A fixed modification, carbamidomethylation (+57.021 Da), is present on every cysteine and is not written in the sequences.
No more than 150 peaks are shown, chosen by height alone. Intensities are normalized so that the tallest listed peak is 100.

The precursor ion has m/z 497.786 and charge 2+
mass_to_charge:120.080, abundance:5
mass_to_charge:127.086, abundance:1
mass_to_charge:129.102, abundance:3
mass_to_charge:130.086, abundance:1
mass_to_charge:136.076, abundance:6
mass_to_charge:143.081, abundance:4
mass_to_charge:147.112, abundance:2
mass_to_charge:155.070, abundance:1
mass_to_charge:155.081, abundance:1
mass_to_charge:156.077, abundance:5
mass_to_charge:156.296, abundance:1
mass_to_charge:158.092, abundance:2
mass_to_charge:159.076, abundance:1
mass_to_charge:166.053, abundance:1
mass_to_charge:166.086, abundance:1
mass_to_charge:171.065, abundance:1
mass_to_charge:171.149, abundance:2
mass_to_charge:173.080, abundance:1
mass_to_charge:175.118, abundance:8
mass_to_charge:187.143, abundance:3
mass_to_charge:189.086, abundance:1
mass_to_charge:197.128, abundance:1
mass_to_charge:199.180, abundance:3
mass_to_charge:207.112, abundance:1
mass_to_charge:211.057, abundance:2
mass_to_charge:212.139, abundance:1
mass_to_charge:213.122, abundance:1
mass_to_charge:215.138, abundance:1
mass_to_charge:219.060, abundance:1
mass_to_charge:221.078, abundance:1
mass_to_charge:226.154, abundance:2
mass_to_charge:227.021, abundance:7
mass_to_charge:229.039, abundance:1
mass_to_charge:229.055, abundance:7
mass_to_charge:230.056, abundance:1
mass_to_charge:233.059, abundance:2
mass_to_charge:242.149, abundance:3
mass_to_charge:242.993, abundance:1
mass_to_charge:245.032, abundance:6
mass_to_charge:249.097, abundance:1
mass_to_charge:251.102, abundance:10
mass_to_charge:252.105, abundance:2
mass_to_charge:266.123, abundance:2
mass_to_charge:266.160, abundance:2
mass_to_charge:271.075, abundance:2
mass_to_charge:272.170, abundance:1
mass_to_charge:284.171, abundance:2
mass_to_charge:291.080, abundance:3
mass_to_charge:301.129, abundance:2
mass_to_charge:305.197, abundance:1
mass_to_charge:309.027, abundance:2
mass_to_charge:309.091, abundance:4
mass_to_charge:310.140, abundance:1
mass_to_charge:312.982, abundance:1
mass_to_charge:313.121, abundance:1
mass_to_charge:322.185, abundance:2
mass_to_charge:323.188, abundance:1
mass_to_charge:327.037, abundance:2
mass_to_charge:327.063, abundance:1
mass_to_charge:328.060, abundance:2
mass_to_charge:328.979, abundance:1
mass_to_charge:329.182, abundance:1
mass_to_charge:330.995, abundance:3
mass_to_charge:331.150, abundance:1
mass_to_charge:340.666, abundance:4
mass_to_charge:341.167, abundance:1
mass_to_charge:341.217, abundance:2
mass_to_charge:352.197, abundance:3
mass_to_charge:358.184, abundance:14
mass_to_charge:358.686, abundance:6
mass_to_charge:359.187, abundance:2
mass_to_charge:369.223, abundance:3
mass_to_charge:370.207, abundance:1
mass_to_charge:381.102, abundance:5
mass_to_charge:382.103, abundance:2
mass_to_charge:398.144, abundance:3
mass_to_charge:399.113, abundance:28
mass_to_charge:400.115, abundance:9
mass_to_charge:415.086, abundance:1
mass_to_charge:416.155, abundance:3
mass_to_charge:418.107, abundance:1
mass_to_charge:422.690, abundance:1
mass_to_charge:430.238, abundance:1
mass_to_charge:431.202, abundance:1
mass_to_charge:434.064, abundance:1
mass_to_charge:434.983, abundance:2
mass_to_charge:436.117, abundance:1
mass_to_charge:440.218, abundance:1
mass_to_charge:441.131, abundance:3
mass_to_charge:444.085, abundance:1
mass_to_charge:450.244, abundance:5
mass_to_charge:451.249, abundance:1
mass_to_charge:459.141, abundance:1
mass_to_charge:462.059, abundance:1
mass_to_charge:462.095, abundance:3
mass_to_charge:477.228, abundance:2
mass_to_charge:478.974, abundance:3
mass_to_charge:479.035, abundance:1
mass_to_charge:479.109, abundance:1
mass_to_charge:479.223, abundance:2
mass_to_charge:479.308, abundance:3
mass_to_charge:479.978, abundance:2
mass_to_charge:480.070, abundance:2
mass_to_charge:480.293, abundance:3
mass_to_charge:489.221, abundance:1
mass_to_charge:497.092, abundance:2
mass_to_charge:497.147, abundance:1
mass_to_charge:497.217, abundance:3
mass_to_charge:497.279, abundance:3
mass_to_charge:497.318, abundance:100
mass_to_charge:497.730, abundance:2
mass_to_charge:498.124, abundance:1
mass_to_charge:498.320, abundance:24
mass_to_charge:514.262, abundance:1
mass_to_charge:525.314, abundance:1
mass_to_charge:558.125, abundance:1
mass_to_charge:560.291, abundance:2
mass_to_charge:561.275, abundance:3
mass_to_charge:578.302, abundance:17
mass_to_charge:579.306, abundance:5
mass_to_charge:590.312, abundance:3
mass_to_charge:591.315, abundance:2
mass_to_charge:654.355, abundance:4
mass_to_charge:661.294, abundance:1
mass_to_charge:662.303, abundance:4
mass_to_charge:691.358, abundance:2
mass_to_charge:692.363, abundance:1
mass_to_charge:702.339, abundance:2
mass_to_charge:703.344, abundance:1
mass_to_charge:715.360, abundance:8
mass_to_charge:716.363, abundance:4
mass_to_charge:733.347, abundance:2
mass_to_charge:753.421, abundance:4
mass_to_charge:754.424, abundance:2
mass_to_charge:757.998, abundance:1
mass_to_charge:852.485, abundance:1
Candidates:
- AAVVEQIHK: strong, 85%
Theoretical neutral mass: 993.5607 Da; Backbone bonds with an ion: 6 of 8; From protein: Phosphatidylinositol 3-kinase catalytic subunit type 3 (PIK3C3, Q8NEB9); Taxon: Homo sapiens; Neutral mass: 993.557 Da; Stretches of unproven order: Q6-I7
Marked peaks: [(753.421, "y6"), (654.355, "y5"), (143.081, "b2"), (129.102, "y1-H2O"), (242.149, "b3"), (284.171, "y2"), (754.424, "y6 isotope"), (147.112, "y1"), (341.217, "b4"), (266.160, "y2-H2O"), (525.314, "y4"), (130.086, "y1-NH3"), (852.485, "y7")]

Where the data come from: Derived from Homo sapiens. Recorded for this sample: strain: hTERT ipn02.3 2lambda Schwann cell line; material: cultured Schwann cells; genotype: NF2 knockout; clone: NF2 knockout clone 3; medium: DMEM with 10% fetal bovine serum; extract: multiplexed kinase inhibitor bead (MIB) enrichment. Proteins were subjected to digestion with trypsin. Acquired on Q Exactive HF with HCD.